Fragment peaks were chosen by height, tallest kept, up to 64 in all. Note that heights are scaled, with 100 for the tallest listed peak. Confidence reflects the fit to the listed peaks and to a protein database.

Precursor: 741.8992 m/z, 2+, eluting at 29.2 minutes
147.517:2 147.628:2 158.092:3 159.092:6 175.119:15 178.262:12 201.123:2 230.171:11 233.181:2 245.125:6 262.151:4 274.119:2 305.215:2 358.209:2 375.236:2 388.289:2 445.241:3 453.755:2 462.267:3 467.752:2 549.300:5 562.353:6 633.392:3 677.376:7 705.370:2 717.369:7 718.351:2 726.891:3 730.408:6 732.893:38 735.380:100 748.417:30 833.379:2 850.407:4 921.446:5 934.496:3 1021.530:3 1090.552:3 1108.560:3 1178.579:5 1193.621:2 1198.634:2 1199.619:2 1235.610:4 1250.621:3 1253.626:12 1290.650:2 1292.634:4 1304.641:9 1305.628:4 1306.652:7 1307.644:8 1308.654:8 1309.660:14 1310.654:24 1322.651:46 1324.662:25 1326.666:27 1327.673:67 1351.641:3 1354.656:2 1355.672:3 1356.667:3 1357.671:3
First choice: EK(tmtpro)ADWSSLSR
Confidence in the match: near certain, 99%
Theoretical neutral mass: 1481.7799 Da | Cleavages seen: 9 of 9 | Protein match: Cytochrome c oxidase subunit 4 isoform 1, mitochondrial (Cox4i1, P19783) | Protein positions: 66-75 | Organism: Mus musculus | Measured neutral mass: 1481.784 Da
Fragment matches: y1-NH3 = 158.092, imm(W) = 159.092, y1 = 175.119, internal-SL = 201.123, y2-NH3 = 245.125, y2 = 262.151, internal-WS = 274.119, tag ion = 305.215, y3-NH3 = 358.209, y3 = 375.236, y4-NH3 = 445.241, y4 = 462.267, b5++ = 467.752, y5 = 549.300, b2 = 562.353, b3 = 633.392, y9++ = 677.376, y6-H2O = 717.369, y6-NH3 = 718.351, b4-H2O = 730.408, precursor-H2O++ = 732.893, y6 = 735.380, b4 = 748.417, y7-NH3 = 833.379, y7 = 850.407, y8 = 921.446, b5 = 934.496, b6 = 1021.530, b7-H2O = 1090.552, b7 = 1108.560

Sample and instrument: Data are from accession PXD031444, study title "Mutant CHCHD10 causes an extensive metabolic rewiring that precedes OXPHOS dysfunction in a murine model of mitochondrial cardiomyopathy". Sample: Mus musculus. Sample conditions: material: heart. enzyme=trypsin. Mass spectrometer Orbitrap Fusion Lumos, fragmentation HCD.